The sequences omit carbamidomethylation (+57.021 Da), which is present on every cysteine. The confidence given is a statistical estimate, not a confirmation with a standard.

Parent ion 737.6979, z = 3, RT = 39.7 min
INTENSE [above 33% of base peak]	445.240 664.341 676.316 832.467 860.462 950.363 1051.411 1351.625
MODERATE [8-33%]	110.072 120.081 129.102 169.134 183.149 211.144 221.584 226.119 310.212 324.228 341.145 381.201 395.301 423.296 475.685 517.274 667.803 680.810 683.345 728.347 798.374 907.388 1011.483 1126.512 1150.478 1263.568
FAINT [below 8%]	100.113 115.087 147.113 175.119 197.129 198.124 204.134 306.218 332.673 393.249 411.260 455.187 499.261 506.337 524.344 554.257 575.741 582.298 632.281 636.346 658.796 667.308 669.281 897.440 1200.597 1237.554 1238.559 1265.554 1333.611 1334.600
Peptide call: RSVSSFPVPQDNVDTHPGSGK
Reliability: high
Close rivals: none in contention
PTMs: none
Formula: C94H147N29O33
Theoretical neutral mass: 2210.0716 Da
Precursor error: +0.1 ppm
Share of listed intensity explained: 64%
Protein: Autophagy-related protein 16-1 (ATG16L1, Q676U5)
Position in protein: 286-306
Measured neutral mass: 2210.072 Da
Identified fragments:
mz,ion
147.113,y1
204.134,y2
445.240,y5
582.298,y6
683.345,y7
798.374,y8
897.440,y9
1011.483,y10
1126.512,y11
1351.625,y13
676.316,y13²⁺
517.274,b5
664.341,b6
332.673,b6²⁺
381.201,b7²⁺
860.462,b8
1200.597,b11
129.102,y1-H2O
1237.554,y12-NH3
1333.611,y13-H2O
1334.600,y13-NH3
667.308,y13-H2O²⁺
667.803,y13-NH3²⁺
499.261,b5-H2O
636.346,a6
832.467,a8
169.134,internal-PV-CO
197.129,internal-PV
198.124,internal-PQ-CO
226.119,internal-PQ
341.145,internal-PQD
455.187,internal-PQDN
554.257,internal-PQDNV
669.281,internal-PQDNVD
110.072,immonium H
120.081,immonium F
1238.559,y12-NH3+i

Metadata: Species of origin: Homo sapiens. Recorded for this sample: material: kidney tissue; method: LC-MS/MS, Q Exactive HF. Digestion was done with trypsin. The method of fragmentation was HCD.